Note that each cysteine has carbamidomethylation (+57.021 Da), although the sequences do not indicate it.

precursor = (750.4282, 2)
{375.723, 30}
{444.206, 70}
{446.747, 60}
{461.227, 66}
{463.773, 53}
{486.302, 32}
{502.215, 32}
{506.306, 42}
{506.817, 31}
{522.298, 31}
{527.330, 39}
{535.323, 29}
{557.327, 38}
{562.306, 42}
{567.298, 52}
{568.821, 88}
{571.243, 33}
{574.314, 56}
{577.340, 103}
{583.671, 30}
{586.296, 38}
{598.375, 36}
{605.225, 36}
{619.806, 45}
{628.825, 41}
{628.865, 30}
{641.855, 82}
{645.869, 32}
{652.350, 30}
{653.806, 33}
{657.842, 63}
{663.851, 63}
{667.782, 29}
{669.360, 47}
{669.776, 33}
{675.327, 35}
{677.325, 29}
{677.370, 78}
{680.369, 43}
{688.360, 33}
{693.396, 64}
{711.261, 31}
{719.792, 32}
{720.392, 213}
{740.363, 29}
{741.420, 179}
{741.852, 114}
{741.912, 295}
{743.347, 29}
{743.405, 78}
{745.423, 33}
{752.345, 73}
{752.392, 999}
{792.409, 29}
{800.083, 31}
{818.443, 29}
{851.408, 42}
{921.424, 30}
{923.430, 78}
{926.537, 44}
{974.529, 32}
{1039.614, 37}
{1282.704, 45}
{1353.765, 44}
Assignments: {"444.206": "y4-NH3", "461.227": "y4", "463.773": "b8++", "527.330": "b4", "568.821": "b10-NH3++", "574.314": "y5", "577.340": "b10++", "598.375": "b5", "641.855": "b11++", "663.851": "y12-NH3++", "677.370": "b12++", "741.420": "precursor-H2O++", "741.912": "precursor-NH3++", "926.537": "b8", "1039.614": "b9", "1282.704": "b11", "1353.765": "b12"}
Best hit: RKLEATNLLNEAK [0.99]
Modified residues: none
Chemical formula: C64H114N20O21
Error: -3.3 ppm
Intensity explained: 31%
Cleavages seen: 7 of 12
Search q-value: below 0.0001
Precursor neutral mass: 1498.842 Da
Stretches of unproven order: R1-E4, T6-L8

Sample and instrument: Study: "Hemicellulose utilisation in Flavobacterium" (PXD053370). Taxon: Flavobacterium sp. F52. Experimental condition: strain: DSM2064 (UW101); material: whole cells; medium: minimal A medium with glucose. The digesting enzyme was trypsin. The mass spectrometer was Orbitrap Fusion.